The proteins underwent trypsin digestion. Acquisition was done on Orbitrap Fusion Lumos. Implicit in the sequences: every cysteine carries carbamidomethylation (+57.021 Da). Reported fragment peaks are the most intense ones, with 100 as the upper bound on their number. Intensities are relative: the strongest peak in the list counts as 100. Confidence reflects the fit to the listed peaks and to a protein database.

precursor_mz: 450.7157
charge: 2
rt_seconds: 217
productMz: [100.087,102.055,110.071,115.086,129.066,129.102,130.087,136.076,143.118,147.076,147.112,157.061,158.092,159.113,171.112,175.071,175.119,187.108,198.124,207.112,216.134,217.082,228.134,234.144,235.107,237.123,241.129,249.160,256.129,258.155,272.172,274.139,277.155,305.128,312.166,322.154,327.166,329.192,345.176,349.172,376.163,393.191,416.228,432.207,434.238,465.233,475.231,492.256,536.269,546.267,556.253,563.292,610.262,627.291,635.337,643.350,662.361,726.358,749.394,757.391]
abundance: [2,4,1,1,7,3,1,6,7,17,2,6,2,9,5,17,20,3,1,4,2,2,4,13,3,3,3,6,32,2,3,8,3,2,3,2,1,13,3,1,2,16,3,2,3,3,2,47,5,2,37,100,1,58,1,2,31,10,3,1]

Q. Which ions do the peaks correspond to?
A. 175.12 is y1 +R, 322.15 is y2 +M(+15.99), 393.19 is y3 +A, 556.25 is y4 +Y, 627.29 is y5 +A, 726.36 is y6 +V, 175.07 is b2 +SS, 274.14 is b3 +V, 345.18 is b4 +A, 158.09 is y1-NH3, 258.16 is y2-CH4SO, 305.13 is y2-NH3, 329.19 is y3-CH4SO, 376.16 is y3-NH3, 492.26 is y4-CH4SO, 563.29 is y5-CH4SO, 610.26 is y5-NH3, 662.36 is y6-CH4SO, 749.39 is y7-CH4SO, 157.06 is b2-H2O, 256.13 is b3-H2O, 327.17 is b4-H2O, 147.08 is a2, 143.12 is int. VA-CO, 159.11 is int. SV-CO, 171.11 is int. VA, 187.11 is int. SV, 207.11 is int. AY-CO, 235.11 is int. AY, 136.08 is Y immonium

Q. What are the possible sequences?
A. SSVAYAM(+15.99)R
ID confidence: 99%
Other possibilities: n/a

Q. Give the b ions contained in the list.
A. b2, b3 and b4.

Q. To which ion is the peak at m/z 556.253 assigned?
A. The peak at m/z 556.253 comes from y4, that is, the last 4 residues (YAMR), charge 1+.

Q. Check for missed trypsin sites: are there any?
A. No missed sites.

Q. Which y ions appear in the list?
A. y1, y2, y3, y4, y5 and y6.